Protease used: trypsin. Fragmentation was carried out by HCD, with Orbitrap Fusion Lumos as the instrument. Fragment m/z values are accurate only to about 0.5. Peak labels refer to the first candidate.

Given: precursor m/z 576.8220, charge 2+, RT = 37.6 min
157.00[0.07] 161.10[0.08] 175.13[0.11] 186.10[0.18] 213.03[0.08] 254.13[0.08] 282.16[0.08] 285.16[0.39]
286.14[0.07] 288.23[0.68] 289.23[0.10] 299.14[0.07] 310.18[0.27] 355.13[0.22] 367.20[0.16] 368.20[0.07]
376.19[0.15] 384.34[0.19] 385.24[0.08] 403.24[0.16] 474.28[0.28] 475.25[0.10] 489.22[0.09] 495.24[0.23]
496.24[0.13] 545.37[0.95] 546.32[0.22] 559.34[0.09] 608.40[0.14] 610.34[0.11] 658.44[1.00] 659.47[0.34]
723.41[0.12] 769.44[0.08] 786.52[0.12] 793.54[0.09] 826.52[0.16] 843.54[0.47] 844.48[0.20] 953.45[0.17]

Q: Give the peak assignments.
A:
658.44 y6
545.37 y5
288.23 y2
843.54 y8
659.47 y6 isotope
474.28 y4
310.18 b3
495.24 b5
546.32 y5 isotope
844.48 y8 isotope
403.24 y3
367.20 b4
826.52 y8-NH3
608.40 b6
786.52 y7
175.13 y1
475.25 y4 isotope
769.44 y7-NH3
282.16 a3
157.00 y1-H2O

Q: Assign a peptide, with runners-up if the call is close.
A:
  [Gln->pyro-Glu]-QVVGQLAADIR | 99%

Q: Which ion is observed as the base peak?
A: Peak at m/z 658.44, assigned y6: the last 6 residues (LAADIR), charge 1+.

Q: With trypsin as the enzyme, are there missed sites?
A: None were missed.

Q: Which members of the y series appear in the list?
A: y1, y2, y3, y4, y5, y6, y7 and y8.